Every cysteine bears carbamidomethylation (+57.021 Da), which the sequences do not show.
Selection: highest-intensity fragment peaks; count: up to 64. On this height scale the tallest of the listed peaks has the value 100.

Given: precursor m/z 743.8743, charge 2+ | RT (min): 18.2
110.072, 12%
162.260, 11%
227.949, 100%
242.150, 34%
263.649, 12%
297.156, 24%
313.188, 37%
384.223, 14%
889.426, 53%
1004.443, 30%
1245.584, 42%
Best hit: LQAAVDGPTDKKDE
Assignment confidence: good, 90%
Theoretical neutral mass: 1485.7311 Da
Mass error: +2.0 ppm
Backbone bonds with an ion: 5 of 13
Protein match: B-cell receptor-associated protein (Bcap31, A0AAX6SFM9)
Taxon: Heterocephalus glaber
Observed mass: 1485.734 Da
Order not fixed by the main ion series: L1-Q2, G7-E14
Identified fragments:
110.072, 12% ?
162.260, 11% ?
227.949, 100% ?
242.150, 34% b2
263.649, 12% ?
297.156, 24% ?
313.188, 37% b3
384.223, 14% b4
889.426, 53% y8
1004.443, 30% y9
1245.584, 42% y12

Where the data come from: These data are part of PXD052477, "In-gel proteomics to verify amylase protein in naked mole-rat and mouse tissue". Species in the dataset: Mus musculus and Heterocephalus glaber. The study asks how naked mole-rat hearts handle glycogen under anoxia and whether amylase protein is present in naked mole-rat and mouse organs. Heart, liver and brain homogenates from both species were separated by SDS-PAGE, and bands in the expected amylase size ranges were excised and analysed by proteomics to verify amylase. The sample: extract: in-gel tryptic digest. The digest was prepared with trypsin. The instrument in this experiment was Orbitrap Exploris 480; ions were fragmented by HCD.